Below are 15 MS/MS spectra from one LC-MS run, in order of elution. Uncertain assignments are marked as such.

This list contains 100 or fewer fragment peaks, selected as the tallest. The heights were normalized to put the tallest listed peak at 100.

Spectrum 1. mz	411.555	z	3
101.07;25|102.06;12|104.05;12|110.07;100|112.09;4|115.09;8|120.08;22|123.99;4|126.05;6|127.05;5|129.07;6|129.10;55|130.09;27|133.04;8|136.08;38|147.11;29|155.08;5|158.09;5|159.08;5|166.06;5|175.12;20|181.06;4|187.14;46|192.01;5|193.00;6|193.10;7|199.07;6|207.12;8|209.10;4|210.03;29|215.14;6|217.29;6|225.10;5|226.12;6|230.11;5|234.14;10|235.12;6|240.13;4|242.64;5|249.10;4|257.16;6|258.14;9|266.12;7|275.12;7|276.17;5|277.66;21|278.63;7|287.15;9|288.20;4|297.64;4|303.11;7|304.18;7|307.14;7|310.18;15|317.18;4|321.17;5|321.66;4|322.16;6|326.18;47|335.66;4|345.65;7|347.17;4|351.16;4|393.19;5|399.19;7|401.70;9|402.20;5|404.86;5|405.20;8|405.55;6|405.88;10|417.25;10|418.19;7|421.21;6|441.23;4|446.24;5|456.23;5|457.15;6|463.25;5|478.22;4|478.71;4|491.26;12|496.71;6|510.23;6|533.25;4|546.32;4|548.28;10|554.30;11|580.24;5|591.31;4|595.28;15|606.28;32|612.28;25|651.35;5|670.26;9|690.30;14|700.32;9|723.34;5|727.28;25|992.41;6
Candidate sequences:
1) QNVHAHLQGTK (confidence 90%)
Elemental formula: C52H85N19O16; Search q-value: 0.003
Marked peaks: 147.11 y1, 546.32 y5, 446.24 y8 2+, 129.10 y1-H2O, 130.09 y1-NH3, 225.10 b2-H2O, 533.25 b5-NH3, 335.66 b6-NH3 2+, 456.23 b8-NH3 2+, 101.07 a1, 405.55 p-H2O 3+, 405.88 p-NH3 3+, 110.07 imm. H

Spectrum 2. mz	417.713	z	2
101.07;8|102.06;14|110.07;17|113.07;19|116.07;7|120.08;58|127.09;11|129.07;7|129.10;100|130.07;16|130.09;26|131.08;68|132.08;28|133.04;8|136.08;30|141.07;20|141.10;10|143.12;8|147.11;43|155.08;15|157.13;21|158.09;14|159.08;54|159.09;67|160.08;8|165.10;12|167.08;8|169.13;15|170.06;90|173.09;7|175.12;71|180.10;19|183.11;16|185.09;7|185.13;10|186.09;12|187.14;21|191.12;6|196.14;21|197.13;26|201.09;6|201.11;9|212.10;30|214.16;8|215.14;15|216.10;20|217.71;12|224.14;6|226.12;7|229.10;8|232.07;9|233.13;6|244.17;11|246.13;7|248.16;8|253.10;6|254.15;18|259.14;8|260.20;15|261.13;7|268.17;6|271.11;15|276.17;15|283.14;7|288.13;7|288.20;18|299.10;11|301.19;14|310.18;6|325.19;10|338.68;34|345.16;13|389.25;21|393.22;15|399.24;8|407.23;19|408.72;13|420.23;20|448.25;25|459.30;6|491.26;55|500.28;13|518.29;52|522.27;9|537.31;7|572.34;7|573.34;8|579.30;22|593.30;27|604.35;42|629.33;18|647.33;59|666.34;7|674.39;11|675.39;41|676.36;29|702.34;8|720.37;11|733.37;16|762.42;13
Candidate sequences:
1) TGPMFGPK (confidence 99%)
Elemental formula: C38H59N9O10S; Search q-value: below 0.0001
Marked peaks: 147.11 y1, 244.17 y2, 301.19 y3, 448.25 y4, 579.30 y5, 676.36 y6, 338.68 y6 2+, 733.37 y7, 159.08 b2, 129.10 y1-H2O, 130.09 y1-NH3, 141.07 b2-H2O, 131.08 a2, 120.08 imm. F

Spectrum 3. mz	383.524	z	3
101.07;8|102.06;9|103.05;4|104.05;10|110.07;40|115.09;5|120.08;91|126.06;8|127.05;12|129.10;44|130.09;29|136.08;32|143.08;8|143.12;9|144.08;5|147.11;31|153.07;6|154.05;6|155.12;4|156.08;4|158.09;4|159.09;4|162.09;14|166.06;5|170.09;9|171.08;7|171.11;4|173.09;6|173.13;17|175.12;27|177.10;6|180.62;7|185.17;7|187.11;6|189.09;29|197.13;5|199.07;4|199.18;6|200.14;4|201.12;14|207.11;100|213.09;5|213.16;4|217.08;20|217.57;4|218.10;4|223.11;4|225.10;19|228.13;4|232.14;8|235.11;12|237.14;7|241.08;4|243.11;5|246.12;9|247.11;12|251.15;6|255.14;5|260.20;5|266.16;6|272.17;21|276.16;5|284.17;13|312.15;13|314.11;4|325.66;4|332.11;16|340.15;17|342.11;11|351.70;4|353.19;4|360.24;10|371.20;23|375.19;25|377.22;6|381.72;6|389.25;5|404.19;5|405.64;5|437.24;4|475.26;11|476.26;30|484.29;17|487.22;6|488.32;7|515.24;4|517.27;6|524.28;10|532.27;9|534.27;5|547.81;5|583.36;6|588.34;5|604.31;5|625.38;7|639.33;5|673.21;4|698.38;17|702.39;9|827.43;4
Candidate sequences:
1) SFSEDVISHK (confidence 99%)
Elemental formula: C50H77N13O18; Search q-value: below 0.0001
Marked peaks: 147.11 y1, 284.17 y2, 371.20 y3, 484.29 y4, 583.36 y5, 698.38 y6, 827.43 y7, 235.11 b2, 129.10 y1-H2O, 130.09 y1-NH3, 266.16 y2-H2O, 353.19 y3-H2O, 177.10 y3-H2O 2+, 207.11 a2, 332.11 internal SED, 102.06 imm. E, 110.07 imm. H, 120.08 imm. F

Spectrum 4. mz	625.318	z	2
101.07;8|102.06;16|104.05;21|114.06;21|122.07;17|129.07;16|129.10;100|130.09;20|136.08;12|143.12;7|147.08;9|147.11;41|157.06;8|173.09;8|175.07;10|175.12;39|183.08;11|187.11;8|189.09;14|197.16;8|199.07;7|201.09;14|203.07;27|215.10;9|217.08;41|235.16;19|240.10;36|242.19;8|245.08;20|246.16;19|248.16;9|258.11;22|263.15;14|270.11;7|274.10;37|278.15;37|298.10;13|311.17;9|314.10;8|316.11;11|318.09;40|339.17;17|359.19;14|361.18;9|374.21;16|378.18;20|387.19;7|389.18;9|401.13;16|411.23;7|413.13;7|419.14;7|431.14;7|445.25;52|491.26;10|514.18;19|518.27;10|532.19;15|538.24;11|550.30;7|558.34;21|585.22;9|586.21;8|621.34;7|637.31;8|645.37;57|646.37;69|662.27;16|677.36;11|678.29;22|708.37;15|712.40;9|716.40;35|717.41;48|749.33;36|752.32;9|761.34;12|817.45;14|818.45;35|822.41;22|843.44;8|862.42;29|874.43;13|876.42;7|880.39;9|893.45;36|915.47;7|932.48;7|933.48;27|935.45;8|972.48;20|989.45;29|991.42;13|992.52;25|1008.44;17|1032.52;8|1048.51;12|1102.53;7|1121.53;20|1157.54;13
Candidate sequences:
1) KLQQDVMEMK (confidence 90%)
Elemental formula: C52H92N14O17S2; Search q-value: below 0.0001
Marked peaks: 147.11 y1, 278.15 y2, 538.24 y4, 637.31 y5, 880.39 y7, 1008.44 y8, 1121.53 y9, 242.19 b2, 712.40 b6, 843.44 b7, 972.48 b8, 129.10 y1-H2O, 130.09 y1-NH3, 389.18 y3-H2O, 991.42 y8-NH3, 101.07 imm. Q, 102.06 imm. E, 104.05 imm. M

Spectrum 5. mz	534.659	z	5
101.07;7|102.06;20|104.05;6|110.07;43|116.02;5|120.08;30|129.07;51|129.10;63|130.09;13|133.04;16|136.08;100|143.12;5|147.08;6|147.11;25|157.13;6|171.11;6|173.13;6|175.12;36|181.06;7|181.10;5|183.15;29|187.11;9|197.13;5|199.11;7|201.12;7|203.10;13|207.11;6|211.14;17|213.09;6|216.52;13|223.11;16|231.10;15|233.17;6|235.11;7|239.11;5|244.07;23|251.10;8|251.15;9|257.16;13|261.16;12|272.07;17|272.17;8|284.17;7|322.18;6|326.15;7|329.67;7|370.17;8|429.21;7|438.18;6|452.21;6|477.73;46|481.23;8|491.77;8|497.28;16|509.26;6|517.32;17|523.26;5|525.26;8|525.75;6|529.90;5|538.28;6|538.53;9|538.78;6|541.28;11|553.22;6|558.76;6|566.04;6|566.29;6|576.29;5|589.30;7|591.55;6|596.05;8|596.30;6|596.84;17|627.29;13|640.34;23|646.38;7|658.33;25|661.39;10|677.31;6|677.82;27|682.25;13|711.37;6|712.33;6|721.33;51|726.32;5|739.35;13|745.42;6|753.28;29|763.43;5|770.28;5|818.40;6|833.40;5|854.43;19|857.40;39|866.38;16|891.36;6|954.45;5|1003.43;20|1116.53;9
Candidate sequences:
1) EC[Carbamidomethyl]TEGEHAEHPTVPLKDVVEQHK (confidence 90%)
Elemental formula: C113H177N33O40S; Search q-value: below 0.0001
Marked peaks: 147.11 y1, 284.17 y2, 541.28 y4, 181.10 y4 3+, 640.34 y5, 854.43 y7, 491.77 y8 2+, 596.84 y10 2+, 646.38 y11 2+, 745.42 y13 2+, 497.28 y13 3+, 677.31 b18 3+, 129.10 y1-H2O, 130.09 y1-NH3, 523.26 y4-H2O, 272.07 b2-H2O, 102.06 a1, 101.07 imm. Q, 110.07 imm. H, 133.04 imm. C(cam)
Probable second peptide in the scan: YSTHLHLAEDC[Carbamidomethyl]MK (3+), giving 251.10 b2, 438.18 y3, 739.35 b6, 866.38 y7, 1003.43 y8

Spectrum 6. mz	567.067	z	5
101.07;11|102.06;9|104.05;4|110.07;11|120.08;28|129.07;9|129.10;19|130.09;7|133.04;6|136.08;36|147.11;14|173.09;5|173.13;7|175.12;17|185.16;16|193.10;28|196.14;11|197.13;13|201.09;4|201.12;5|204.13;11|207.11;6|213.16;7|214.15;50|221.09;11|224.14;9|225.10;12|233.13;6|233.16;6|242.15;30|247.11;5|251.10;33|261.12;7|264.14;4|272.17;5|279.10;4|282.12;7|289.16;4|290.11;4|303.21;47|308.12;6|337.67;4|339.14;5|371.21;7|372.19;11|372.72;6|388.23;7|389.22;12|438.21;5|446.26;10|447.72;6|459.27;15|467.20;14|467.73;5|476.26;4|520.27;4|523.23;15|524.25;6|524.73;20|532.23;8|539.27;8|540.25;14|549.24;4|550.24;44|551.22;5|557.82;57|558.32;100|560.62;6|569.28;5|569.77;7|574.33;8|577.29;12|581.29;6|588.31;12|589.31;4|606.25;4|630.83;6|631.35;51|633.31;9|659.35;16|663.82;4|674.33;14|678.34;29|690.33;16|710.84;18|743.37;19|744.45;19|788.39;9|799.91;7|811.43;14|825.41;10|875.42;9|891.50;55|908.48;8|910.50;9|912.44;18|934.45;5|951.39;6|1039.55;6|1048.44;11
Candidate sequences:
1) AGIPQHHPPMAQNLQYPDDSDDEKK (confidence 90%)
Elemental formula: C121H183N35O42S; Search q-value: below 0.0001
Marked peaks: 147.11 y1, 951.39 y8, 1048.44 y9, 524.73 y9 2+, 606.25 y10 2+, 129.07 b2, 242.15 b3, 569.28 b11 2+, 633.31 b12 2+, 690.33 b13 2+, 129.10 y1-H2O, 130.09 y1-NH3, 467.20 y8-H2O 2+, 224.14 b3-H2O, 101.07 a2, 214.15 a3, 102.06 imm. E, 104.05 imm. M, 110.07 imm. H, 136.08 imm. Y
Probable second peptide in the scan: QIFLGGVDKR (2+), giving 175.12 y1, 303.21 y2, 389.22 b3, 574.33 y5, 631.35 y6, 891.50 y8

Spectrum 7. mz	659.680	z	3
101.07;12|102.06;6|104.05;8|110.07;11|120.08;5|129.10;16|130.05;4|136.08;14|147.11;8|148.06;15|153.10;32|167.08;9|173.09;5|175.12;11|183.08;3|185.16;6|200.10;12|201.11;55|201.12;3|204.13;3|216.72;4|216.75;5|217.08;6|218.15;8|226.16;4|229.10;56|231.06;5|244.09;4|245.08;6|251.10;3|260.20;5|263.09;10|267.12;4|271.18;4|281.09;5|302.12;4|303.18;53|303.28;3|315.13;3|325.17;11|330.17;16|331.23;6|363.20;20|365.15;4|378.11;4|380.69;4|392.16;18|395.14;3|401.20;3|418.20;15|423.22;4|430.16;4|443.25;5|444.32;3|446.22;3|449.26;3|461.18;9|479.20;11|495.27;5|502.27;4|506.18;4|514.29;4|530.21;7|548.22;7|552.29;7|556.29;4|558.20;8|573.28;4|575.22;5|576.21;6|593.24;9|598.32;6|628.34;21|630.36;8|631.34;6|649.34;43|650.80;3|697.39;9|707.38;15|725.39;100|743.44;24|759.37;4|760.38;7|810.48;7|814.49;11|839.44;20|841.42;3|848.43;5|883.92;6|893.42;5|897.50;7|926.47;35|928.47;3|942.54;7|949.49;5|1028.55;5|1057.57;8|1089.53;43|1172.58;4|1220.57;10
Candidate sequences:
1) KAAPTEVLSMTAQPGPGHGK (confidence 90%)
Elemental formula: C85H141N25O27S; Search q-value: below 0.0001
Marked peaks: 147.11 y1, 204.13 y2, 495.27 y5, 552.29 y6, 649.34 y7, 325.17 y7 2+, 848.43 y9, 949.49 y10, 271.18 b3, 598.32 b6, 697.39 b7, 810.48 b8, 897.50 b9, 449.26 b9 2+, 1028.55 b10, 129.10 y1-H2O, 760.38 y8-NH3, 380.69 y8-NH3 2+, 556.29 b11-H2O 2+, 101.07 imm. Q, 102.06 imm. E, 104.05 imm. M, 110.07 imm. H

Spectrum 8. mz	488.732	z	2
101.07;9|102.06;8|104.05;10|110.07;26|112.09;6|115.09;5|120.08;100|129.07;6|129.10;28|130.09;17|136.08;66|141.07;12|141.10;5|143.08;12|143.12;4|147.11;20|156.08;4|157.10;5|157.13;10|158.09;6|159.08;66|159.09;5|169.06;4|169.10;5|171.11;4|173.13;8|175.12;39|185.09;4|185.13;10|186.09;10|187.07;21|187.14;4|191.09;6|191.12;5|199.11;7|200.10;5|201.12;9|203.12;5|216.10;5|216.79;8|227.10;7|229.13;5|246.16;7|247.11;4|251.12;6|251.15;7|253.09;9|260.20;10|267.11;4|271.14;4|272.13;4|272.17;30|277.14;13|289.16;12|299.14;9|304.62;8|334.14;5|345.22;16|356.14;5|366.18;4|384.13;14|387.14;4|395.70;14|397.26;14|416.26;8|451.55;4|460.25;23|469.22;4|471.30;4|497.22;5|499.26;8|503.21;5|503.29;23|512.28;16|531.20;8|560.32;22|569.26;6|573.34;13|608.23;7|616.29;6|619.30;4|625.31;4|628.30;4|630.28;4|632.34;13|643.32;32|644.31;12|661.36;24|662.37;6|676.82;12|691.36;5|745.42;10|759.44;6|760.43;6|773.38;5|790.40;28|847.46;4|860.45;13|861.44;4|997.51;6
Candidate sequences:
1) DAFMDHLK (confidence 99%)
Elemental formula: C43H65N11O13S; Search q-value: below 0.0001
Marked peaks: 147.11 y1, 260.20 y2, 397.26 y3, 512.28 y4, 643.32 y5, 790.40 y6, 395.70 y6 2+, 861.44 y7, 187.07 b2, 334.14 b3, 129.10 y1-H2O, 130.09 y1-NH3, 625.31 y5-H2O, 169.06 b2-H2O, 159.08 a2, 366.18 internal DHL, 384.13 internal MDH, 497.22 internal MDHL, 531.20 internal FMDH, 104.05 imm. M, 110.07 imm. H, 120.08 imm. F
Probable second peptide in the scan: IPEEHDLESQIR (3+), giving 175.12 y1, 416.26 y3, 503.29 y4, 632.34 y5, 745.42 y6, 860.45 y7, 997.51 y8

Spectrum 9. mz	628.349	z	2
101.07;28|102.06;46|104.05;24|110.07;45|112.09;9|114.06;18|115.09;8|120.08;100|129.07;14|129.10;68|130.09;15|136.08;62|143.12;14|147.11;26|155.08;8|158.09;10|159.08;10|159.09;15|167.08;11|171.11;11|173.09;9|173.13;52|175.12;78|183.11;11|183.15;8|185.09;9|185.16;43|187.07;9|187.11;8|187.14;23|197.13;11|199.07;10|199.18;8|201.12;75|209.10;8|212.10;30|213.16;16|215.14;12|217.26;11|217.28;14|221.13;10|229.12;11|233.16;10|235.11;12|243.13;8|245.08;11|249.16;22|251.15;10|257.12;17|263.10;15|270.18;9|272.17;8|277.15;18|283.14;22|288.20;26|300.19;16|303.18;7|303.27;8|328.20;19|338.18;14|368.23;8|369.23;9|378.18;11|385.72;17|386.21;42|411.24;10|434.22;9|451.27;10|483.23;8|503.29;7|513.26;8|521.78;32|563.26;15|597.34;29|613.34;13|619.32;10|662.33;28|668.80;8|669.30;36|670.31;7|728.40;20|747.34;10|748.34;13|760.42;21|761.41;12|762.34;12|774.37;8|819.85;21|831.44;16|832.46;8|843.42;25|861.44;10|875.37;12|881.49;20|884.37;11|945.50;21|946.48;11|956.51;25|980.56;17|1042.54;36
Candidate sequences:
1) SLVLDGPAALDGK (confidence 90%)
Elemental formula: C55H94N14O19; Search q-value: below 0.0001
Marked peaks: 147.11 y1, 503.29 y5, 728.40 y8, 843.42 y9, 956.51 y10, 201.12 b2, 300.19 b3, 129.10 y1-H2O, 130.09 y1-NH3, 187.11 y2-NH3, 183.11 b2-H2O, 173.13 a2

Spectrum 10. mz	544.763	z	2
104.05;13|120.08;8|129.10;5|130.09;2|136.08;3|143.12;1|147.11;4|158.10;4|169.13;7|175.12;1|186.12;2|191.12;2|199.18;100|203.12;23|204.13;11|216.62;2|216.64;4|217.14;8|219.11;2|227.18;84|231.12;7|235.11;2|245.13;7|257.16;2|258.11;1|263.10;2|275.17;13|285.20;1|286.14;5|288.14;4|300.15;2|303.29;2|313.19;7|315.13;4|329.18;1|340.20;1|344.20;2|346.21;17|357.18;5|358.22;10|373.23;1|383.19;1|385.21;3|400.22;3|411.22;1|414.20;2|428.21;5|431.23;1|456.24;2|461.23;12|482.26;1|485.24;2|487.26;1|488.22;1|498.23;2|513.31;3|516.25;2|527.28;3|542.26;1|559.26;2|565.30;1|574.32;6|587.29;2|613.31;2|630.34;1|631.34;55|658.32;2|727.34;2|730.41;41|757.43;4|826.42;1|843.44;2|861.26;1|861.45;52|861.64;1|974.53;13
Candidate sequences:
1) FDVNYAFGR (confidence 65%)
Marked peaks: 175.12 y1, 613.31 y5, 826.42 y7, 263.10 b2, 235.11 a2, 120.08 imm. F, 136.08 imm. Y

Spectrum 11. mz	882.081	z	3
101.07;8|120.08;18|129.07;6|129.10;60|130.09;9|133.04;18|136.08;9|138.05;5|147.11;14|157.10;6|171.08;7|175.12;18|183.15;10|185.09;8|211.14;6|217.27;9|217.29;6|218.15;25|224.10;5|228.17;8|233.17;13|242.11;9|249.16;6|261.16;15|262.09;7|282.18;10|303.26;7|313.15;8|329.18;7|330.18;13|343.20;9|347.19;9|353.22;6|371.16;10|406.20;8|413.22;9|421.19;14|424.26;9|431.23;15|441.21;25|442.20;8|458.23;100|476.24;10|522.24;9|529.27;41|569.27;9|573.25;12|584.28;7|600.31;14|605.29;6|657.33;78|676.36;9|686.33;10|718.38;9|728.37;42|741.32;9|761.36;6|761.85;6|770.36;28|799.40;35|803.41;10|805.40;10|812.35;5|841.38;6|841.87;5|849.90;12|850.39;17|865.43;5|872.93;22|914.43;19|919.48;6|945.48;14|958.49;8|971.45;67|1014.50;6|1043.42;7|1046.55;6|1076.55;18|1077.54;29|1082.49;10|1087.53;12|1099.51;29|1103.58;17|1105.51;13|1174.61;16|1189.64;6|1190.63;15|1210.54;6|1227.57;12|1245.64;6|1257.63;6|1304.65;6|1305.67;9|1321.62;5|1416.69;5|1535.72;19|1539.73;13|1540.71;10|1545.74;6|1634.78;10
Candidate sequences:
1) FLC[Carbamidomethyl]TPLAAAC[Carbamidomethyl]PSGAQQGDAAGAAPGER (confidence 99%)
Elemental formula: C110H174N34O38S2; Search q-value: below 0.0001
Marked peaks: 175.12 y1, 458.23 y4, 529.27 y5, 600.31 y6, 657.33 y7, 728.37 y8, 799.40 y9, 914.43 y10, 971.45 y11, 1099.51 y12, 1227.57 y13, 1539.73 y17, 770.36 y17 2+, 261.16 b2, 421.19 b3, 522.24 b4, 803.41 b7, 945.48 b9, 1105.51 b10, 1545.74 b15, 441.21 y4-NH3, 1082.49 y12-NH3, 1210.54 y13-NH3, 605.29 y13-H2O 2+, 761.36 y17-H2O 2+, 761.85 y17-NH3 2+, 841.87 y18-NH3 2+, 233.17 a2, 129.07 internal GA, 157.10 internal PS-CO, 183.15 internal PL-CO, 185.09 internal PS, 211.14 internal PL, 224.10 internal PSG-H2O, 242.11 internal PSG, 262.09 internal C[Carbamidomethyl]T, 282.18 internal PLA, 313.15 internal PSGA, 353.22 internal PLAA, 424.26 internal PLAAA, 569.27 internal PSGAQQ, 584.28 internal PLAAAC[Carbamidomethyl], 101.07 imm. Q, 120.08 imm. F, 133.04 imm. C(cam)

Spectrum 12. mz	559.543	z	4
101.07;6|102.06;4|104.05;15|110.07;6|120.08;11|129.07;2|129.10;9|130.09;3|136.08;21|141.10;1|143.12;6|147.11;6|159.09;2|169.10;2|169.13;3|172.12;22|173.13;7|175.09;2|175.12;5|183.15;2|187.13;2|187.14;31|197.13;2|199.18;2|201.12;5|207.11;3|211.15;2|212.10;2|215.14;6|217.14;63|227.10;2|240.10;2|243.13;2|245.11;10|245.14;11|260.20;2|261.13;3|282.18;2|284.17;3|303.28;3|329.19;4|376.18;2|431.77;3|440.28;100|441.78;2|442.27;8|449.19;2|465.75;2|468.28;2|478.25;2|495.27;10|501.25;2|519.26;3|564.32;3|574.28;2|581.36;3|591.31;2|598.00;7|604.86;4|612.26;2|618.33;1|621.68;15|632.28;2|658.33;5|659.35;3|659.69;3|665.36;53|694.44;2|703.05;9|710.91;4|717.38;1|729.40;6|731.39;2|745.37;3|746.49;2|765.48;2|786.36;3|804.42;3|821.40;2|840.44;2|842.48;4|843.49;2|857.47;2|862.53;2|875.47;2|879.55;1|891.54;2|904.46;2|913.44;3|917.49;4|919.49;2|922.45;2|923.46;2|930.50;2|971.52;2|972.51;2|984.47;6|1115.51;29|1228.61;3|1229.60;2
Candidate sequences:
1) TLGGEKFPLIEQTYYPNHK (confidence 90%)
Elemental formula: C104H155N25O30; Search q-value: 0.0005
Marked peaks: 147.11 y1, 284.17 y2, 495.27 y4, 658.33 y5, 821.40 y6, 922.45 y7, 215.14 b2, 129.10 y1-H2O, 130.09 y1-NH3, 478.25 y4-NH3, 197.13 b2-H2O, 187.14 a2, 101.07 imm. Q, 102.06 imm. E, 110.07 imm. H, 120.08 imm. F, 136.08 imm. Y

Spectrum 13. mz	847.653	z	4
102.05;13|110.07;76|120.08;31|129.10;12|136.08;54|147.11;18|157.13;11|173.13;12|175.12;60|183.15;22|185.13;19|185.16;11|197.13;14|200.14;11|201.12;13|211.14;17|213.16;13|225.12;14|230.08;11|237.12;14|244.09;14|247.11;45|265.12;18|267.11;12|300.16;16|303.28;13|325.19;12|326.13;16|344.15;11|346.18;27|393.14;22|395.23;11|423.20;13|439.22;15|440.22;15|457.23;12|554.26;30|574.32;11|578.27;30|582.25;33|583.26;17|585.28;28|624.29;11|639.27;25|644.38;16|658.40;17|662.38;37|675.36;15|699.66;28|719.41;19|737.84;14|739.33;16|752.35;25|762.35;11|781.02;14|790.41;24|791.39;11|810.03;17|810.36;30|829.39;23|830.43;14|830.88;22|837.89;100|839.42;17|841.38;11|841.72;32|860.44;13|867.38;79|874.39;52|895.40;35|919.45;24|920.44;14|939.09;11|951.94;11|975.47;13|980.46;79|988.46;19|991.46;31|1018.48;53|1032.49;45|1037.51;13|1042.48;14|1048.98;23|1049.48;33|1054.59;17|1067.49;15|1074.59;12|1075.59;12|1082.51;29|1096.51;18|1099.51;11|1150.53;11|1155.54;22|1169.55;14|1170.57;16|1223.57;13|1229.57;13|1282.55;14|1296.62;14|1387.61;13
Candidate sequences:
1) YTVPLPSPVQDSENLSGESGTFYEGTDDKVR (confidence 90%)
Elemental formula: C147H223N37O55; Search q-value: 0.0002
Marked peaks: 175.12 y1, 790.41 y7, 919.45 y8, 1082.51 y9, 1229.57 y10, 737.84 y13 2+, 830.88 y15 2+, 554.26 y15 3+, 874.39 y16 2+, 583.26 y16 3+, 265.12 b2, 574.32 b5, 247.11 b2-H2O, 346.18 b3-H2O, 237.12 a2, 325.19 internal PVQ, 395.23 internal PLPS, 624.29 internal PSPVQD, 102.05 imm. E, 120.08 imm. F, 136.08 imm. Y

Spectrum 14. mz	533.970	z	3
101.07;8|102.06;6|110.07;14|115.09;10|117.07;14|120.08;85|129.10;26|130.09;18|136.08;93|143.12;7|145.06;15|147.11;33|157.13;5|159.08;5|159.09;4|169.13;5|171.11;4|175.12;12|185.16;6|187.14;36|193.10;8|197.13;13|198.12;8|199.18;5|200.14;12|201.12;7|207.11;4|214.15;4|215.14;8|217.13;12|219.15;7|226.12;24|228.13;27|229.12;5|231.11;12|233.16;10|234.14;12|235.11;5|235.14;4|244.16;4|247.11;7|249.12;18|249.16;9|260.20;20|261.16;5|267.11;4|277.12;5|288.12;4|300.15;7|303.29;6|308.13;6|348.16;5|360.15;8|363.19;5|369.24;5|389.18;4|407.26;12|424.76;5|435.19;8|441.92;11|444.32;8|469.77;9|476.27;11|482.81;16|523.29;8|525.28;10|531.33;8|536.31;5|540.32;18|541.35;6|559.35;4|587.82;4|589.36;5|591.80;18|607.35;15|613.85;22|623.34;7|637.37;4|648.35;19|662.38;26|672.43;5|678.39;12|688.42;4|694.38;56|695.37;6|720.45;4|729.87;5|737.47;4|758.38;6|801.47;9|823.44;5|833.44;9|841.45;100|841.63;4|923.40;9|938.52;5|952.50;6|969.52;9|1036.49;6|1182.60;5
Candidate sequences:
1) QLLADLIDKNLESK (confidence 90%)
Elemental formula: C70H122N18O24; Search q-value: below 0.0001
Marked peaks: 147.11 y1, 234.14 y2, 363.19 y3, 476.27 y4, 833.44 y7, 587.82 y10 2+, 623.34 y11 2+, 129.10 y1-H2O, 130.09 y1-NH3, 523.29 b5-H2O, 637.37 b6-NH3, 101.07 a1, 214.15 a2, 102.06 imm. E
Probable second peptide in the scan: SGYIDEHELDALLK (3+), giving 145.06 b2, 260.20 y2, 308.13 b3, 444.32 y4, 559.35 y5, 672.43 y6, 801.47 y7, 1182.60 y10

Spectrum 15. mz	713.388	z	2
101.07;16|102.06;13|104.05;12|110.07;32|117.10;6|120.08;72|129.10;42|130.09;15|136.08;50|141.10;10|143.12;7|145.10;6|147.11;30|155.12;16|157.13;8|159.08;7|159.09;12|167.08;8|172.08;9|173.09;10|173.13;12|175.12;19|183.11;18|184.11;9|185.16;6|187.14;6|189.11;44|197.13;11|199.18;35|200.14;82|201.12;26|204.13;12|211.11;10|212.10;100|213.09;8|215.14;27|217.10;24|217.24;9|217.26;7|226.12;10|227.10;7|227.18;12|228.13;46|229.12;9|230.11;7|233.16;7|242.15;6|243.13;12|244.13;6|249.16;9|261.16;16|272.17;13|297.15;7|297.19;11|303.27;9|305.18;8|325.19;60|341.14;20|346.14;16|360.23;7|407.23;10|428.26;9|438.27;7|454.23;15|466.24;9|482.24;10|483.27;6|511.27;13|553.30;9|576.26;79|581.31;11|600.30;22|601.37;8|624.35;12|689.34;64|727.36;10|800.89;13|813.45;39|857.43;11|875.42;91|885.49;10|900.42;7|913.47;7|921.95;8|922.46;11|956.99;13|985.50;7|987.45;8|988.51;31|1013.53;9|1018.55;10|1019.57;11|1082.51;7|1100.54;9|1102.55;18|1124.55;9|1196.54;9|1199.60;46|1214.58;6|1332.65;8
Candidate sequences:
1) ILPNIWLGSC[Carbamidomethyl]PR (confidence 99%)
Elemental formula: C65H104N18O16S; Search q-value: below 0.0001
Marked peaks: 175.12 y1, 272.17 y2, 576.26 y5, 689.34 y6, 875.42 y7, 988.51 y8, 1102.55 y9, 1199.60 y10, 600.30 y10 2+, 227.18 b2, 438.27 b4, 199.18 a2, 325.19 internal LPN, 511.27 internal PNIW, 624.35 internal PNIWL, 159.09 imm. W
Probable second peptide in the scan: NLSLSGHVGFDSLPDQLVNK (3+), giving 147.11 y1, 228.13 b2, 261.16 y2, 360.23 y3, 601.37 y5, 813.45 y7, 1214.58 b12

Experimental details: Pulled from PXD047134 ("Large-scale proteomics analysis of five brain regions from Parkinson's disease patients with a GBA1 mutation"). This one is from Homo sapiens. Tissue lysed in 5% SDS, S-Trap digestion with trypsin, nanoUPLC C18 (T3 HSS) 150 min gradient, Q Exactive HFX, data-dependent acquisition Top20. Conditions of this sample: material: brain tissue; clinical group: idiopathic Parkinson's disease. Proteins were digested with trypsin. These are HCD spectra.